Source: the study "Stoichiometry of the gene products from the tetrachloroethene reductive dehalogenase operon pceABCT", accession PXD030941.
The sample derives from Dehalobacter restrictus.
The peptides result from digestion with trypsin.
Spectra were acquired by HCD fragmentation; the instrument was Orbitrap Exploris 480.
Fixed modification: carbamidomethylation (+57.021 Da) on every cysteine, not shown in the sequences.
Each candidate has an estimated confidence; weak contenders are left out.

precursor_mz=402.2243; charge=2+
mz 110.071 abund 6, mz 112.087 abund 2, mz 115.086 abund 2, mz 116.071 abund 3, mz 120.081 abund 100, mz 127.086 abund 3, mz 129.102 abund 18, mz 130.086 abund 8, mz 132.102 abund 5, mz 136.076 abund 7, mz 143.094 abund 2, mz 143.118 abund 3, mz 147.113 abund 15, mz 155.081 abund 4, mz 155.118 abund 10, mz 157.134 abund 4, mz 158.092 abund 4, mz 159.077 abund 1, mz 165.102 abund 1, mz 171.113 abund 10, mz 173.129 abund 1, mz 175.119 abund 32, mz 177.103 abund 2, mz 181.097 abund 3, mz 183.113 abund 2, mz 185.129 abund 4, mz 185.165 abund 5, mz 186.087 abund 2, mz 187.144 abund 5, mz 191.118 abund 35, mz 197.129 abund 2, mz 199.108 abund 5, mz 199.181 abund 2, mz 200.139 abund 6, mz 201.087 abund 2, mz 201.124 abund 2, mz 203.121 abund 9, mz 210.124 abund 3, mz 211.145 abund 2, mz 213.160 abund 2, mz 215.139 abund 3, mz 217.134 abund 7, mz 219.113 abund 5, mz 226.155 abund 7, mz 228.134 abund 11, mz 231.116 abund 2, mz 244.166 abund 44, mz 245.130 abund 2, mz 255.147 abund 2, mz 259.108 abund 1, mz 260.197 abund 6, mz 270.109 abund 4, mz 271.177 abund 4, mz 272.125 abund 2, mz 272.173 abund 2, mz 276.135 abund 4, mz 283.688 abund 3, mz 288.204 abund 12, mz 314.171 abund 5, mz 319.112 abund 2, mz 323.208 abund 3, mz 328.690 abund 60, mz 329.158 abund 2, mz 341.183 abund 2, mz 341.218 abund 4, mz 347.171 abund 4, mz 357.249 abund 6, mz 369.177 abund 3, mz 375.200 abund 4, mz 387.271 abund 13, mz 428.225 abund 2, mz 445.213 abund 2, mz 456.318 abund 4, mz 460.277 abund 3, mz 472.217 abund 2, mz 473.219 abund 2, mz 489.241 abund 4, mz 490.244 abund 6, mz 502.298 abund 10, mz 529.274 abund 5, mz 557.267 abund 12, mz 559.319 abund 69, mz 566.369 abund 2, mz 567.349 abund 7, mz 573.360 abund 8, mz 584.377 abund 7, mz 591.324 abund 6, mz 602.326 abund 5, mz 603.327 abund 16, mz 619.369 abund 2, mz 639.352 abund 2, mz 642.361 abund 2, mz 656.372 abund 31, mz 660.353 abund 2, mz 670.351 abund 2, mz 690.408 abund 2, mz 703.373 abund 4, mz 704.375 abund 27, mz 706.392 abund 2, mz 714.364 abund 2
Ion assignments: 112.087 imm R-NH3; 120.081 imm F; 127.086 int(PG-CO); 155.081 int(PG); 158.092 y1-NH3; 175.119 y1; 185.165 int(VI-CO); 213.160 int(VI); 217.134 a2; 245.130 b2; 270.109 int(PGD); 271.177 y2-NH3; 272.125 int(GDV); 288.204 y2; 328.690 y6++; 369.177 int(PGDV); 387.271 y3; 502.298 y4; 559.319 y5; 639.352 y6-NH3; 656.372 y6
Ranked matches:
1) FPGDVIR (90%)
2) FPGDVLR (10%)
Chemical formula: C37H58N10O10; Intensity explained: 46%; Backbone bonds with an ion: 6 of 6; Neutral mass: 802.434 Da; Residues whose order the peaks leave open: none